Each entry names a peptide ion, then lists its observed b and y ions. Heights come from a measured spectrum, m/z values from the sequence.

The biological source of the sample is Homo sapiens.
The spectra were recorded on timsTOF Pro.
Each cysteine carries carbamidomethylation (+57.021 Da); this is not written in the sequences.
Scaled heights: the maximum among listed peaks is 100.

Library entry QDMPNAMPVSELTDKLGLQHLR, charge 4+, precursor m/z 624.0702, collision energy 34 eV
244.093 36 b2
288.203 65 y2
375.133 61 b3
425.262 42 y3
553.320 41 y4
586.229 57 b5
590.844 46 y10^2+
647.385 64 y11^2+
657.266 38 b6
666.405 34 y5
723.426 100 y6
755.423 44 y13^2+
788.307 35 b7
804.957 43 y14^2+
836.510 41 y7
853.483 64 y15^2+
964.605 22 y8
1079.632 43 y9
1180.680 29 y10

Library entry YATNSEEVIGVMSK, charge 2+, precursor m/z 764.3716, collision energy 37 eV
234.145 57 y2
235.108 100 b2
336.155 92 b3
365.185 72 y3
450.198 74 b4
521.275 56 y5
634.359 79 y6
733.428 56 y7
862.470 58 y8
894.384 63 b8
991.513 54 y9
1078.545 38 y10
1192.588 56 y11

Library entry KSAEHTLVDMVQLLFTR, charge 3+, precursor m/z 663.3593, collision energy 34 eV
276.167 21 y2
423.235 100 y3
433.740 33 b8^2+
491.254 42 b9^2+
536.319 33 y4
556.774 53 b10^2+
606.308 16 b11^2+
649.403 36 y5
654.321 37 b6
667.879 35 y11^2+
670.337 38 b12^2+
726.879 44 b13^2+
767.405 45 b7
777.462 32 y6
866.473 24 b8
876.530 24 y7
981.500 21 b9
1007.571 32 y8
1112.541 29 b10
1211.609 16 b11
1221.666 10 y10
1334.750 50 y11
1339.667 8 b12

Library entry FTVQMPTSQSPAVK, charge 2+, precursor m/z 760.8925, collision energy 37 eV
249.123 57 b2
414.271 100 y4
476.250 34 b4
501.303 34 y5
607.291 84 b5
629.362 94 y6
716.394 61 y7
817.441 44 y8
914.494 71 y9
1020.482 37 b9
1045.535 66 y10
1173.593 82 y11
1272.662 25 y12
1374.672 36 b13

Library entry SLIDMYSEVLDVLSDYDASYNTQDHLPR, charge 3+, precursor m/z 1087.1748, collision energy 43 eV
272.172 37 y2
314.207 25 b3
385.256 41 y3
429.234 27 b4
490.749 26 y8^2+
560.275 35 b5
615.797 21 y10^2+
637.342 14 y5
651.315 46 y11^2+
723.338 30 b6
790.360 14 y13^2+
810.370 9 b7
847.874 35 y14^2+
866.448 25 y7
891.390 18 y15^2+
939.413 3 b8
947.932 25 y16^2+
980.491 20 y8
997.466 32 y17^2+
1038.481 18 b9
1054.980 100 y18^2+
1111.522 53 y19^2+
1161.056 27 y20^2+
1225.577 28 y21^2+
1230.586 16 y10
1266.592 19 b11
1269.093 24 y22^2+
1301.623 8 y11
1350.625 10 y23^2+
1365.661 19 b12
1416.145 21 y24^2+
1416.650 19 y12
1473.659 34 y25^2+

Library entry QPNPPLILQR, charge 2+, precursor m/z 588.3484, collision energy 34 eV
340.162 100 b3
416.262 11 y3
529.346 60 y4
534.267 75 b5
642.430 80 y5
739.482 69 y6
836.535 53 y7
950.578 30 y8

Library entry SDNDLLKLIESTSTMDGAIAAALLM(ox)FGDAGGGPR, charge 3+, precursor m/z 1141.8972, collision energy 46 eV
603.800 74 y12^2+
658.304 79 b6
686.322 59 y8
710.356 61 y15^2+
833.390 74 y9
899.483 42 b8
980.425 71 y10
1002.993 84 b19^2+
1012.567 9 b9
1074.031 100 b21^2+
1093.510 37 y11
1109.549 59 b22^2+
1166.091 70 b23^2+
1206.594 67 y12
1222.633 53 b24^2+
1277.631 32 y13
1419.705 47 y15
1455.709 58 b28^2+

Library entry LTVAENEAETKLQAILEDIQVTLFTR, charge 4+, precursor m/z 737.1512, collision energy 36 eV
276.167 76 y2
385.245 50 b4
423.235 34 y3
536.319 90 y4
628.330 55 b6
637.367 100 y5
736.435 32 y6
749.891 63 b14^2+
757.373 78 b7
806.433 62 b15^2+
828.410 87 b8
864.494 45 y7
977.578 81 y8
1092.605 31 y9

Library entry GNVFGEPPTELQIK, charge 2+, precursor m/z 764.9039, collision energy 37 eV
271.140 97 b3
418.208 79 b4
604.273 78 b6
828.483 51 y7
925.535 100 y8
1054.578 64 y9
1111.599 37 y10
1258.668 76 y11

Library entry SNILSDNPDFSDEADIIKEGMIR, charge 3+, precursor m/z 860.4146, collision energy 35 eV
315.166 64 b3
428.250 50 b4
515.282 61 b5
630.309 63 b6
812.406 84 y14^2+
846.487 63 y7
869.919 61 y15^2+
918.446 55 y16^2+
975.467 79 y17^2+
1032.981 23 y18^2+
1076.497 100 y19^2+
1133.039 69 y20^2+

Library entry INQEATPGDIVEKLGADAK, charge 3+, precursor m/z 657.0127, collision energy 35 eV
356.193 100 b3
461.235 63 y5
656.859 82 y13^2+
657.320 7 b6
702.414 63 y7
807.423 45 y16^2+
831.457 50 y8
930.525 42 y9

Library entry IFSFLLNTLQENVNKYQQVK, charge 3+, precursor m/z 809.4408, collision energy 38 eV
261.160 21 b2
348.192 37 b3
374.240 20 y3
397.232 26 y6^2+
495.260 38 b4
502.298 9 y4
608.344 30 b5
665.362 23 y5
689.360 11 y11^2+
721.428 19 b6
745.902 20 y12^2+
793.457 23 y6
796.426 33 y13^2+
835.471 9 b7
853.447 52 y14^2+
907.500 17 y7
909.989 80 y15^2+
966.531 36 y16^2+
1040.065 15 y17^2+
1083.581 100 y18^2+
1140.605 18 b19^2+
1157.115 17 y19^2+
1177.662 6 b10
1377.712 19 y11

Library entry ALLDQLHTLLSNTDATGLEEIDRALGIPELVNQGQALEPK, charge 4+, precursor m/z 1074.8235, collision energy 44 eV
486.292 73 y4
557.329 67 y5
685.388 20 y6
711.883 79 y13^2+
742.409 100 y7
768.407 71 b14^2+
870.468 87 y8
892.489 51 b8
967.047 91 y18^2+
984.511 26 y9
1081.102 26 y20^2+
1083.579 26 y10
1118.657 70 b10
1205.689 26 b11
1352.711 36 b25^2+
1381.240 44 y26^2+
1438.754 69 y27^2+
1550.812 27 b29^2+

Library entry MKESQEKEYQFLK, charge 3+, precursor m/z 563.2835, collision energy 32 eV
407.265 55 y3
650.333 38 y10^2+
698.387 48 y5
714.854 79 y11^2+
771.369 48 b12^2+
778.901 100 y12^2+
827.430 62 y6
990.456 33 b8
1299.658 52 y10